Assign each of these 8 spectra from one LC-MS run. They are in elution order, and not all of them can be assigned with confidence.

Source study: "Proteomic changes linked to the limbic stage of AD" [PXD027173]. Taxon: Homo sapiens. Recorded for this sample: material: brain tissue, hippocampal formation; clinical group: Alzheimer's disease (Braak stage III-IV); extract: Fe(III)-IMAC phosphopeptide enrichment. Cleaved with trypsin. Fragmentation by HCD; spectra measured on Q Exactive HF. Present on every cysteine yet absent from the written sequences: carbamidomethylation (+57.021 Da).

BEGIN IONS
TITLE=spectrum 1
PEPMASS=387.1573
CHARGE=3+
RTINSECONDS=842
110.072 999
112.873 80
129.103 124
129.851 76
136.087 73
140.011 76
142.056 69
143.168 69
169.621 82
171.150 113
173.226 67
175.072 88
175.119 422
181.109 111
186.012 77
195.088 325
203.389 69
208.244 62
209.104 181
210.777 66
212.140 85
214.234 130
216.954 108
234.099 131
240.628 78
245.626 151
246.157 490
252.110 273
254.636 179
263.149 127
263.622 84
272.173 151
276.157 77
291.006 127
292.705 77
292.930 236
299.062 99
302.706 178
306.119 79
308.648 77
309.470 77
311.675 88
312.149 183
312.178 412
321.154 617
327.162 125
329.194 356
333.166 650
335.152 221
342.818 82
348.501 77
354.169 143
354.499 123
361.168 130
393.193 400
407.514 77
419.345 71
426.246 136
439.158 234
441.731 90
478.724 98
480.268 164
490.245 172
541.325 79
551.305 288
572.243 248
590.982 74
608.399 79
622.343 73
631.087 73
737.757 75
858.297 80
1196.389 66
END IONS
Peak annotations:
y1 175.12
y2 246.16
y3 393.19
y4 490.25
y4++ 245.63
y3-CH4SO 329.19
y4-CH4SO 426.25
y6-H3PO4++ 308.65
b6-H3PO4 572.24
b7-H3PO4++ 335.15
a2 175.07
precursor-H3PO4+++ 354.50
Ranked matches:
  DSRSGS[+79.9663]PM[+15.9949]AR (moderate)
  DSRS[+79.9663]GSPM[+15.9949]AR (very low)
  DS[+79.9663]RSGSPM[+15.9949]AR (very low)
These differ only in where the modification sits.
Protein match: Myelin basic protein (MBP, P02686)
Location: 294-303

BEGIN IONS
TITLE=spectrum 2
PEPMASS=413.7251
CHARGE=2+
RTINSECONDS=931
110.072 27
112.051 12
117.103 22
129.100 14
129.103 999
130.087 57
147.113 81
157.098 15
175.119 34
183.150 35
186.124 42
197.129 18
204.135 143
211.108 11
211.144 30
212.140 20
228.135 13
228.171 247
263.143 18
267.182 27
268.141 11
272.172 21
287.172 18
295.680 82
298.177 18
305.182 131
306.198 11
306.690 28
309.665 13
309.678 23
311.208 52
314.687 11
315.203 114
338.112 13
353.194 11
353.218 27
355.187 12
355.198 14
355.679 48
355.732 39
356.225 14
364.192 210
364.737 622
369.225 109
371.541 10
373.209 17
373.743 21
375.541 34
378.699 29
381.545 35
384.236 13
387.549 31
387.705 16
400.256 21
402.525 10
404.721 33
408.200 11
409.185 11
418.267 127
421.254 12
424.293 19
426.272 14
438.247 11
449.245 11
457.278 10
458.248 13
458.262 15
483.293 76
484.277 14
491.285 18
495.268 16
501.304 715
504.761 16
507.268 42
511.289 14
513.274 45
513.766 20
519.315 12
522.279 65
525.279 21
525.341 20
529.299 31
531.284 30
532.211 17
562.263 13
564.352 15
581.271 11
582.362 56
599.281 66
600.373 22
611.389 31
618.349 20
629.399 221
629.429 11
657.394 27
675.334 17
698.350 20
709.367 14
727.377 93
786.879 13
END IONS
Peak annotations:
y1 147.11
y2 204.14
y3 305.18
y4 418.27
y5 599.28
y6 727.38
y6++ 364.19
b2 228.17
b3 409.19
y1-H2O 129.10
y1-NH3 130.09
y2-H2O 186.12
y3-H2O 287.17
y4-H2O 400.26
y5-H3PO4 501.30
y5-H2O 581.27
y6-H3PO4 629.40
y6-H2O 709.37
y6-H3PO4++ 315.20
y6-H2O++ 355.19
y6-NH3++ 355.68
b2-NH3 211.14
b3-H3PO4 311.21
b4-H3PO4 424.29
b5-H3PO4 525.34
b6-H3PO4 582.36
precursor-H3PO4++ 364.74
precursor-H2O++ 404.72
Ranked matches:
  VKT[+79.9663]LTGK (very high)
Mass error: -0.6 ppm

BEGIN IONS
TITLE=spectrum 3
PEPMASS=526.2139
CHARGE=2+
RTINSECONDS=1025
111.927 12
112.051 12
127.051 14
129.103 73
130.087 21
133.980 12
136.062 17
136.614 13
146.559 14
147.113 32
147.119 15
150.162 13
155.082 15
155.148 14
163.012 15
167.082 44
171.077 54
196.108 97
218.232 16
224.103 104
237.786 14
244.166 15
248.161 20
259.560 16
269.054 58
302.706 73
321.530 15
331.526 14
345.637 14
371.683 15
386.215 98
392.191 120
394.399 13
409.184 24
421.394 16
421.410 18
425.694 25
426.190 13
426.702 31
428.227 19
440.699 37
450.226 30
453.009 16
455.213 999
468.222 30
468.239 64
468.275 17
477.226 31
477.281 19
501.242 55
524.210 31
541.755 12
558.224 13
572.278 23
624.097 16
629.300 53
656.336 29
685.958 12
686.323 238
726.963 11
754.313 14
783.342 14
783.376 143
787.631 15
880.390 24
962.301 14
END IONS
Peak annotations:
y4 386.22
y5 501.24
y6 572.28
y7 629.30
y8 686.32
y9 783.38
y9++ 392.19
b2 269.05
y10-H3PO4++ 426.70
b2-H3PO4 171.08
precursor-H3PO4++ 477.23
Ranked matches:
  TS[+79.9663]PGGADGGPR (high)
Mass error: +0.1 ppm
Protein match: Dapper homolog 3 (DACT3, Q96B18)
Location: 270-280

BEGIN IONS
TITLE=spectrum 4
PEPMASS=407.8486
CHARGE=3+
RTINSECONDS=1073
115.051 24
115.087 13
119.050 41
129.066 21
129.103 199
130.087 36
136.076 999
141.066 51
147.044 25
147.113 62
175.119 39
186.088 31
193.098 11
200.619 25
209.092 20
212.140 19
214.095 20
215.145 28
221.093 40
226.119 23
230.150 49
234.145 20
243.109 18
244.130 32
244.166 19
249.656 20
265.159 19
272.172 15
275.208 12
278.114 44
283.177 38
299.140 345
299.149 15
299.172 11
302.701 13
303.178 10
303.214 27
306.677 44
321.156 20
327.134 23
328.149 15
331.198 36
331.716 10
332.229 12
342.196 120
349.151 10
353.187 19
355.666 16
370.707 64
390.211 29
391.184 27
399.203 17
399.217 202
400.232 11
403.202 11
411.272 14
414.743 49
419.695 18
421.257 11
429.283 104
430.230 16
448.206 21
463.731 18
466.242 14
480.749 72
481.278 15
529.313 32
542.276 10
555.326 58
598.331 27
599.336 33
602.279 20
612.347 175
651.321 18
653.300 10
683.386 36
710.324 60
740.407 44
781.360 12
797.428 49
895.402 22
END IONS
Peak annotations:
y1 147.11
y2 275.21
y3 332.23
y4 429.28
y4++ 215.15
y6 653.30
y7 710.32
y7++ 355.67
y8 781.36
y8++ 391.18
y9++ 419.70
y10 895.40
y10++ 448.21
b2 327.13
y1-H2O 129.10
y1-NH3 130.09
y4-H2O 411.27
y5-H3PO4++ 249.66
y6-H3PO4 555.33
y7-H3PO4 612.35
y7-H3PO4++ 306.68
y8-H3PO4 683.39
y8-H3PO4++ 342.20
y9-H3PO4 740.41
y9-H3PO4++ 370.71
y10-H3PO4 797.43
y10-H3PO4++ 399.22
y11-H3PO4++ 480.75
a2 299.14
int(GG) 115.05
int(GA) 129.07
int(GGA) 186.09
int(YG-CO) 193.10
int(YG) 221.09
int(GGAG) 243.11
int(YGG) 278.11
int(PGK) 283.18
int(YGGA) 349.15
imm Y 136.08
Ranked matches:
  YYGGAGGS[+79.9663]PGKK (very high)
Mass error: +1.0 ppm
Protein match: Brain-enriched guanylate kinase-associated protein (BEGAIN, Q9BUH8)
Location: 448-459

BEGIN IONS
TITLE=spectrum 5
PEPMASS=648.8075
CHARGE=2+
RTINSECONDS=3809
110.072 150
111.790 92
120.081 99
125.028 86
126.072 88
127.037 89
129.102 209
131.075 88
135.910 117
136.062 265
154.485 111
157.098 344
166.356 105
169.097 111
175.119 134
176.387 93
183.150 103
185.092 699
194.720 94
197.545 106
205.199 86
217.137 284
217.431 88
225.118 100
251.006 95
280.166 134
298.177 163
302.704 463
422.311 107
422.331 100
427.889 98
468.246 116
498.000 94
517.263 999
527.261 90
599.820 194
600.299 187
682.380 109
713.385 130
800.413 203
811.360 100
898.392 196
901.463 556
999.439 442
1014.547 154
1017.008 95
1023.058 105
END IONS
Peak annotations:
y5 517.26
y7 811.36
y8 898.39
y9 999.44
b2 185.09
b3 298.18
y1-H2O 129.10
y6-H3PO4 600.30
y7-H3PO4 713.39
y8-H3PO4 800.41
y9-H3PO4 901.46
y10-H3PO4 1014.55
b3-H2O 280.17
b5-H2O 468.25
b7-H3PO4 682.38
a2 157.10
precursor-H3PO4++ 599.82
Ranked matches:
  SPITSLT[+79.9663]PGESK (very high)
Mass error: -0.4 ppm
Protein match: Synaptotagmin-11 (SYT11, Q9BT88)
Location: 134-145

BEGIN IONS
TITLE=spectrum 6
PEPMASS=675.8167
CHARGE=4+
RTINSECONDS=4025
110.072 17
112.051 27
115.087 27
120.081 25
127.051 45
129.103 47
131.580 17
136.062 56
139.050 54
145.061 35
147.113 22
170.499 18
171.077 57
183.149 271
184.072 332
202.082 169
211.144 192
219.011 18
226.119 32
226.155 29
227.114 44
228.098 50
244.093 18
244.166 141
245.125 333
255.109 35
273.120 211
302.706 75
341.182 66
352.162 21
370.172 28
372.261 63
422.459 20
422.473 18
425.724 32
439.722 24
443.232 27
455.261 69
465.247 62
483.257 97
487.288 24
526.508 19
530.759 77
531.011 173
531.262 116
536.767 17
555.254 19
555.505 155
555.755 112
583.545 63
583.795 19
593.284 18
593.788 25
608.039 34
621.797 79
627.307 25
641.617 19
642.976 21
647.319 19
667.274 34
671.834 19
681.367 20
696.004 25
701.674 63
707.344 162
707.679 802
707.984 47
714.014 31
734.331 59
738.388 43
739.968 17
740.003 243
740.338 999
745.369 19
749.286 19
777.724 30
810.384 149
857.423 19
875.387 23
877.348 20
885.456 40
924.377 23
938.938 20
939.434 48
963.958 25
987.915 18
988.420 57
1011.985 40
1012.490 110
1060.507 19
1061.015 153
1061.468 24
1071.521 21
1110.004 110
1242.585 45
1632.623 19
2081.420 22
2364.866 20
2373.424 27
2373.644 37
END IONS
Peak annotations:
y1 147.11
y2 244.17
y3 372.26
y4 487.29
y6 681.37
y7 738.39
y8 885.46
y8++ 443.23
y10 1071.52
y12++ 593.28
y13 1242.59
y13++ 621.80
y22+++ 740.00
b2 145.06
b3 202.08
b4 273.12
b5 370.17
b6 483.26
b11 988.42
y1-H2O 129.10
y2-H2O 226.16
y21-H3PO4++ 1011.99
y22-H3PO4++ 1060.51
b2-H2O 127.05
b3-H2O 184.07
b4-H2O 255.11
b5-H2O 352.16
b6-H2O 465.25
a4 245.13
a6 455.26
int(GAP) 226.12
int(GGE) 244.09
int(DKP) 341.18
imm H 110.07
imm F 120.08
y12++ isotope 593.79
Ranked matches:
  GSGAPLPPS[+79.9663]GSKDQVGGGGEFGGHDKPK (low)
  GSGAPLPPSGS[+79.9663]KDQVGGGGEFGGHDKPK (low)
These differ only in where the modification sits.
Protein match: Vesicular inhibitory amino acid transporter (SLC32A1, Q9H598)
Location: 88-115

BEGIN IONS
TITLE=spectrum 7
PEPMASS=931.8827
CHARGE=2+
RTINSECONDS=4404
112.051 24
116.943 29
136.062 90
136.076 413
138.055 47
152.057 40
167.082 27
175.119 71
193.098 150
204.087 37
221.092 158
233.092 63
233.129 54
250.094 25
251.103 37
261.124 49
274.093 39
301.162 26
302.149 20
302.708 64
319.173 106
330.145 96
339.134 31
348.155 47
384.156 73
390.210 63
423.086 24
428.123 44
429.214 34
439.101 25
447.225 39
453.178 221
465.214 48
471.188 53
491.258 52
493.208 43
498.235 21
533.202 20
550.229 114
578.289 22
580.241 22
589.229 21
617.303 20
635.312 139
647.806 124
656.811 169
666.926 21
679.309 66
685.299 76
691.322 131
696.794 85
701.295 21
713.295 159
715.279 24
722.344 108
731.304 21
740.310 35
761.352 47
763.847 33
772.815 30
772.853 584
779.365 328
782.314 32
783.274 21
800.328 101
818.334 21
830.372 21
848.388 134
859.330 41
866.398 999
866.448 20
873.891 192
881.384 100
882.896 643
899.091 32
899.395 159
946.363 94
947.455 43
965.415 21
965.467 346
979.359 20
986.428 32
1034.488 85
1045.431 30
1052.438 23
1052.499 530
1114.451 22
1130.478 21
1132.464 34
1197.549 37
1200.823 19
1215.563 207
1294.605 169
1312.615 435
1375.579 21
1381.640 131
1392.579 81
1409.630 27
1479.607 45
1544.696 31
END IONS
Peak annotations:
y1 175.12
y3 319.17
y4 390.21
y5 491.26
y6 578.29
y7 635.31
y8 722.34
y9 779.37
y10 866.40
y11 965.47
y12 1132.46
y14 1392.58
y14++ 696.79
y15 1479.61
y15++ 740.31
b2 221.09
b3 384.16
b4 471.19
b6 731.30
y3-H2O 301.16
y3-NH3 302.15
y7-H2O 617.30
y9-H2O 761.35
y10-H2O 848.39
y11-H2O 947.46
y12-H3PO4 1034.49
y12-H2O 1114.45
y13-H3PO4 1197.55
y14-H3PO4 1294.61
y14-H3PO4++ 647.81
y15-H3PO4 1381.64
y15-H3PO4++ 691.32
y16-H3PO4 1544.70
y16-H3PO4++ 772.85
b4-H2O 453.18
b5-H2O 550.23
b6-H2O 713.30
b7-H3PO4 800.33
b8-H3PO4 899.40
b8-H2O 979.36
b9-H3PO4 986.43
b11-H3PO4 1130.48
b14-H3PO4 1375.58
a2 193.10
precursor-H3PO4++ 882.90
int(YS-H2O) 233.09
int(PY-CO) 233.13
int(YS) 251.10
int(PY) 261.12
int(YSP-H2O) 330.15
int(YSP) 348.16
int(PYS[+79.9663]) 428.12
imm Y 136.08
Ranked matches:
  GYYSPYS[+79.9663]VSGSGSTAGSR (moderate)
  GYYSPYSVS[+79.9663]GSGSTAGSR (very low)
  GYYS[+79.9663]PYSVSGSGSTAGSR (very low)
These differ only in where the modification sits.
Protein match: Plectin (PLEC, Q15149)
Location: 4610-4627

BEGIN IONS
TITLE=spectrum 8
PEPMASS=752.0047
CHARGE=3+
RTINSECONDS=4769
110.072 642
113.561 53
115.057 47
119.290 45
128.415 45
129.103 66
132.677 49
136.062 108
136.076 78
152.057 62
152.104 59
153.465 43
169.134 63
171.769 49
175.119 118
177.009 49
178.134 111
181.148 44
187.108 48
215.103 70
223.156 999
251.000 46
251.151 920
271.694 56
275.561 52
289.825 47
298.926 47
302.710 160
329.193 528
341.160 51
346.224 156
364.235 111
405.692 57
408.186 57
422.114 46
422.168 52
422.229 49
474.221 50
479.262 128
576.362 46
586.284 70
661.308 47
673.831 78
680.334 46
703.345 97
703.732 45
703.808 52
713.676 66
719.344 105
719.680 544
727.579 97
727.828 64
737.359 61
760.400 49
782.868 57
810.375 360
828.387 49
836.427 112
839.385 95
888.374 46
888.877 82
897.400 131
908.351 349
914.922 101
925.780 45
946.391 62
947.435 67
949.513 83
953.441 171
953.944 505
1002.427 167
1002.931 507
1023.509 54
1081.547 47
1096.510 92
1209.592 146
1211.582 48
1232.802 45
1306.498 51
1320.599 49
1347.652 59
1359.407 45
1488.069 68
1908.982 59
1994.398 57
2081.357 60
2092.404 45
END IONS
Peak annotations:
y1 175.12
y3 329.19
y8 908.35
y17++ 888.37
y19++ 1002.43
b2 251.15
b3 364.24
b4 479.26
b7 680.33
b8 737.36
b9 836.43
b10 949.51
b12 1209.59
b13++ 673.83
y8-H3PO4 810.38
y8-H3PO4++ 405.69
y9-H3PO4 947.44
y9-H3PO4++ 474.22
y12-H3PO4 1320.60
y17-H3PO4++ 839.39
y19-H3PO4++ 953.44
b3-H2O 346.22
b19-H2O++ 1002.93
a2 223.16
precursor-H3PO4+++ 719.34
imm H 110.07
y17++ isotope 888.88
Ranked matches:
  HILDGGSGVIMEHPGEES[+79.9663]PGR (very high)
Mass error: +1.7 ppm
Protein match: Protein FAM171B (FAM171B, Q6P995)
Location: 762-782